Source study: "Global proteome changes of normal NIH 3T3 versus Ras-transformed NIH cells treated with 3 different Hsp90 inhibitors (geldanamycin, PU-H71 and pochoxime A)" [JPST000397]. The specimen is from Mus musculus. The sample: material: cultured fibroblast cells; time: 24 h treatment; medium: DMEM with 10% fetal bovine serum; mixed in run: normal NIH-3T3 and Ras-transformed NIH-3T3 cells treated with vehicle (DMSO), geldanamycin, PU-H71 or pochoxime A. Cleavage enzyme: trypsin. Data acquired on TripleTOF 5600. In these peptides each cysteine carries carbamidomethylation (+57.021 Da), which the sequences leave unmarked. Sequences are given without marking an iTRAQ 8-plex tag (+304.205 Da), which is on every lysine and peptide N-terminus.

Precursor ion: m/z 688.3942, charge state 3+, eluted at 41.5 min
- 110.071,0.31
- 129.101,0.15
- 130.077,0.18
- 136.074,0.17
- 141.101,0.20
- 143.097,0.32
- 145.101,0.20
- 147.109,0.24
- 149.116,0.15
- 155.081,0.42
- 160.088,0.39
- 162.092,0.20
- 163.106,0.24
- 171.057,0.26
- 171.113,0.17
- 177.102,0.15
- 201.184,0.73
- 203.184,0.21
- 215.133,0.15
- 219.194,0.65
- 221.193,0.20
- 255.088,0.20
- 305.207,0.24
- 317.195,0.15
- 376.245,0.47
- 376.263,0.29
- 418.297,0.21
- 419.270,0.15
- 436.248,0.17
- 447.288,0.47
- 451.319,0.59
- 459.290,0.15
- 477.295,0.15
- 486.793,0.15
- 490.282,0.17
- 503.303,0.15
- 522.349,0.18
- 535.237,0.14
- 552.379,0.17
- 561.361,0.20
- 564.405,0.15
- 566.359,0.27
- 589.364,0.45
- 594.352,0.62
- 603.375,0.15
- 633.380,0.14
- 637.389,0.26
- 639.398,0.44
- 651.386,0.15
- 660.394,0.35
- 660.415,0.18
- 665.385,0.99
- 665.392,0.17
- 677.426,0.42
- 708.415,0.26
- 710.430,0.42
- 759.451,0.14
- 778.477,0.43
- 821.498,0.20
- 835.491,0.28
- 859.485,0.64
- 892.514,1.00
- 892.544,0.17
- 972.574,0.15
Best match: AAFALGGLGSGFASTK [99%]
PTMs: only the fixed ones
Molecular formula: C80[13C]14H151N23[15N]2O26
Calculated monoisotopic mass: 2062.1672 Da
Precursor error: -3.1 ppm
Share of listed intensity explained: 28%
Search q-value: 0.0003
Protein's organism: Mus musculus
Observed mass: 2062.161 Da
Order not fixed by the main ion series: L8-F12, S14-T15
Fragment annotation: y1 451.32 | y3 639.40 | y4 710.43 | b1 376.25 | b2 447.29 | b3 594.35 | b4 665.39 | b5 778.48 | b6 835.49 | b7 892.51 | a3 566.36